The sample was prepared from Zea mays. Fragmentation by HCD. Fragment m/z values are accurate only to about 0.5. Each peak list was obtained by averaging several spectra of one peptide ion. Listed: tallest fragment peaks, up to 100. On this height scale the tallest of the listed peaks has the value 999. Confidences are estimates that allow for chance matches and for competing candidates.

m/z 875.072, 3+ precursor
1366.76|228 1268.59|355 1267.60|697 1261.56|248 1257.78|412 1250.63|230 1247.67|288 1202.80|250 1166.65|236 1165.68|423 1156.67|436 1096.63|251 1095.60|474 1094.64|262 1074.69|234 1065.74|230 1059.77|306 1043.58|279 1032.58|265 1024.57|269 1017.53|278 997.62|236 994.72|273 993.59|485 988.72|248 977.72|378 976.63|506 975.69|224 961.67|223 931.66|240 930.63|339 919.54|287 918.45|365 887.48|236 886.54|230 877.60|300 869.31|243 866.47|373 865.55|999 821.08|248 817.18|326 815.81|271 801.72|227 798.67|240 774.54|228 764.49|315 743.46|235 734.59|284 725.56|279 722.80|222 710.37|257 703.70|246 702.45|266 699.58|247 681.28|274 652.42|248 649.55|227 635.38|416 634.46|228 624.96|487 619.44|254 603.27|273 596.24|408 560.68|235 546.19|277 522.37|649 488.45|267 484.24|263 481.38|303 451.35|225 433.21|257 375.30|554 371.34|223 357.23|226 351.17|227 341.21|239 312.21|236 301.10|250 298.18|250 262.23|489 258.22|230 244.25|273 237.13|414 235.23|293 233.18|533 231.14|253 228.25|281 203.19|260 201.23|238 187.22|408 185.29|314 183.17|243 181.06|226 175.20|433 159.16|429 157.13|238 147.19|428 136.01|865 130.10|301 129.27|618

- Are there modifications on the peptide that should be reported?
  Yes, it is modified: carbamidomethylation on C6.

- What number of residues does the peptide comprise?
  22 amino acid residues.

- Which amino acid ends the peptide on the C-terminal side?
  Lysine (K)

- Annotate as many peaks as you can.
  147.19 → y1 +K
262.23 → y2 +D
375.30 → y3 +L
522.37 → y4 +F
635.38 → y5 +L
764.49 → y6 +E
865.55 → y7 +T
993.59 → y8 +Q
1156.67 → y9 +Y
1257.78 → y10 +T
203.19 → b2 +SD
451.35 → b4 +FT
1024.57 → b8
1095.60 → b9 +A
1267.60 → b11 +GD
634.46 → b11²⁺
1366.76 → b12 +V
734.59 → b13²⁺ +T
930.63 → b16²⁺ +YQT
129.27 → y1-H2O
244.25 → y2-H2O
175.20 → a2
433.21 → b4-H2O or y7²⁺
869.31 → prec-H2O³⁺
136.01 → immonium Y
866.47 → y7+i
994.72 → y8+i
1096.63 → b9+i
1268.59 → b11+i

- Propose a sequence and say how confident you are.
  SDFTIC[+57.0215]HYAGDVTYQTELFLDK - near certain